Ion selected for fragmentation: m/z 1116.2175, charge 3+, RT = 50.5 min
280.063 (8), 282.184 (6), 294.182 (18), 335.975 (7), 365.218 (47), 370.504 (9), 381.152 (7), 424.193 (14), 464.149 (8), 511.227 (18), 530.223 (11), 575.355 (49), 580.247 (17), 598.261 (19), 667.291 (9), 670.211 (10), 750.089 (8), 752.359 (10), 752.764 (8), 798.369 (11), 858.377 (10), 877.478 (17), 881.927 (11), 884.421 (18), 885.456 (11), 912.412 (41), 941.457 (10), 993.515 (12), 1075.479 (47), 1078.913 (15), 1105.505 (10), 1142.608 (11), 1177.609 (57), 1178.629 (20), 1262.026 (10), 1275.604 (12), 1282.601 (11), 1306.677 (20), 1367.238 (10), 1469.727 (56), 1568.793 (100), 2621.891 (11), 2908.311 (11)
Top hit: AQSHSSSINYFGSANKVVYEGKDSTNPLAFK
ID confidence: 0.90
Mods: none | Chemical formula: C148H224N40O49 | Theoretical neutral mass: 3345.6266 Da | Cleavages seen: 14 of 30 | Measured neutral mass: 3345.631 Da | Order taken from the database: A1-H4, S7-I8, F11-V17, G21-D23, S24-N26, P27-L28, F30-K31
Marked peaks: y2 (294.182), y3 (365.218), y5 (575.355), y8 (877.478), y11 (1177.609), y12 (1306.677), y13 (1469.727), y14 (1568.793), b4 (424.193), b5 (511.227), b6 (598.261), b8 (798.369), b9 (912.412), b10 (1075.479), b6-H2O (580.247), b21-NH3(2+) (1105.505), a9 (884.421)

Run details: Digested with trypsin.